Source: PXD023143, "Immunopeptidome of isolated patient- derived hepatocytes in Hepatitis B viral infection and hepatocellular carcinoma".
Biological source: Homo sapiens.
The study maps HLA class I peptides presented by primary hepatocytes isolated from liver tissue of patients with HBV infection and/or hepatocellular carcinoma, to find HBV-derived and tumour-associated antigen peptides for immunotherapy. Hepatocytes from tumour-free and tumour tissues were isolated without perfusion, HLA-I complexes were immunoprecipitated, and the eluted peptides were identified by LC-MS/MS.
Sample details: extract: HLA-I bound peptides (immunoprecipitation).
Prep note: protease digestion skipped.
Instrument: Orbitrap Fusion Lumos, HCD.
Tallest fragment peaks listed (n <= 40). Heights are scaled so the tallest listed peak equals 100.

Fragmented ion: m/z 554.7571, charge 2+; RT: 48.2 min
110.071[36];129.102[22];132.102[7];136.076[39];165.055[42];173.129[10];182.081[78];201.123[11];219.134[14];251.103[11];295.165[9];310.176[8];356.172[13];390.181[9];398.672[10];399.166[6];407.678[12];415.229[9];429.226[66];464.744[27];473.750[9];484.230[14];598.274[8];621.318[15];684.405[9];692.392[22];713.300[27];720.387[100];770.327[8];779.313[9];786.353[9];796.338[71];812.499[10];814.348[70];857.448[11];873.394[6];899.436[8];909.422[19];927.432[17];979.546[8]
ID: AFHQNDTIY
Certainty: high
Mods: none | Molecular formula: C50H69N13O16 | Precursor mass error: +1.0 ppm | Matched intensity: 50% | Bonds covered: 6 of 8 | Species: Homo sapiens
Marked peaks: immonium H = 110.071; immonium Y = 136.076; y1 = 182.081; y2 = 295.165; b3 = 356.172; b7-H2O(2+) = 398.672; b7-NH3(2+) = 399.166; b7(2+) = 407.678; b4 = 484.230; b5 = 598.274; b6 = 713.300; a7 = 786.353; b7-H2O = 796.338; b7 = 814.348; a8 = 899.436; b8-H2O = 909.422; b8 = 927.432